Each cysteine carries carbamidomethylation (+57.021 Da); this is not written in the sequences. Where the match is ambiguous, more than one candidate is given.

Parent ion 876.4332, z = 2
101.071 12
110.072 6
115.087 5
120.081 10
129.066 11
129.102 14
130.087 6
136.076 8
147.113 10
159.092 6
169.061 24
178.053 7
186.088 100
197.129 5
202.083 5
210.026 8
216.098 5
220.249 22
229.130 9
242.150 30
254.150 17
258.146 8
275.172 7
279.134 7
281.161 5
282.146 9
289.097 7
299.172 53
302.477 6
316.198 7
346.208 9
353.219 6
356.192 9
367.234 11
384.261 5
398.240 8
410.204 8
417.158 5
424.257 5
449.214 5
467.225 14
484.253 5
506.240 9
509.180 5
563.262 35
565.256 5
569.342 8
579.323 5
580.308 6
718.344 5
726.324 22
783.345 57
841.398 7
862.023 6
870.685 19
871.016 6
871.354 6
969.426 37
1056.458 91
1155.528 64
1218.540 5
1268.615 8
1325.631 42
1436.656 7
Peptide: GQLQGIVSWGYGCAQK, almost certain
Formula: C77H118N22O23S; Explained intensity: 76%; Backbone bonds with an ion: 14 of 15; Order not shown by the fragments: G1-Q2
Peak assignments: 186.09 (b2) | 1056.46 (y9) | 1155.53 (y10) | 783.35 (y7) | 299.17 (b3) | 1325.63 (y12) | 969.43 (y8) | 563.26 (y5) | 242.15 (internal QL) | 169.06 (b2-NH3) | 726.32 (y6) | 467.23 (b5-NH3) | 129.10 (y1-H2O) | 101.07 (imm(Q)) | 147.11 (y1) | 346.21 (y3) | 506.24 (y4) | 282.15 (b3-NH3) | 410.20 (b4-NH3) | 136.08 (imm(Y)) | 1268.62 (y11) | 258.15 (y2-NH3) | 398.24 (internal QGIV) | 275.17 (y2) | 1436.66 (y13-NH3) | 289.10 (internal GCA) | 130.09 (y1-NH3) | 159.09 (imm(W)) | 580.31 (b6-NH3) | 484.25 (b5) | 579.32 (b6-H2O) | 417.16 (internal GCAQ) | 718.34 (y13-H2O 2+) | 281.16 (b3-H2O)

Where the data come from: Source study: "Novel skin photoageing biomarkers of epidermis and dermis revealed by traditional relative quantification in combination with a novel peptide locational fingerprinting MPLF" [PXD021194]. The sample originates from Homo sapiens. The sample: material: skin epidermis. Protease: trypsin. Instrument used: Q Exactive. Fragmentation used: HCD.